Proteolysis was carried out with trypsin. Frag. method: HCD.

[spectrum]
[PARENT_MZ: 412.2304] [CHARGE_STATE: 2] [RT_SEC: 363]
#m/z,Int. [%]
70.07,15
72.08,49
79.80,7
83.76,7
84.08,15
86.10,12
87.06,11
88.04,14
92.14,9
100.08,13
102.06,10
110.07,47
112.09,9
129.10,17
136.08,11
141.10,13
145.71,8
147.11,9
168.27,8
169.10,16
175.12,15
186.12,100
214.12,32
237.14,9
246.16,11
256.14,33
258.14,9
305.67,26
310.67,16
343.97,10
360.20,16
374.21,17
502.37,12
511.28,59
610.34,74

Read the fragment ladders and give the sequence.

Precursor: m/z 412.2304; charge: 2+; neutral mass: 822.446 Da.

Take water plus a proton (19.018) as the start and read the y series from the C-terminus:
y1 175.12: +156.10 = R
y2 246.16: +71.04 = A
y3 374.21: +128.05 = Q
y4 511.28: +137.07 = H
y5 610.34: +99.06 = V
From the last y ion to the whole peptide (MH+): 213.11 = a gap that fits G + R, or N + V (order open)

Sequence with mass gaps: {213.11}VHQAR.

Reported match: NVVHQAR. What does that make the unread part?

NV weighs 213.111, for the gap of 213.11.
The peptide's calculated mass is 822.446 Da.

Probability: 0.99
Identified fragments:
186.12  a2
610.34  y5
511.28  y4
72.08  immonium V
110.07  immonium H
256.14  y4++
214.12  b2
305.67  y5++
374.21  y3
175.12  y1
246.16  y2
87.06  a1
112.09  immonium R-NH3
237.14  internal VH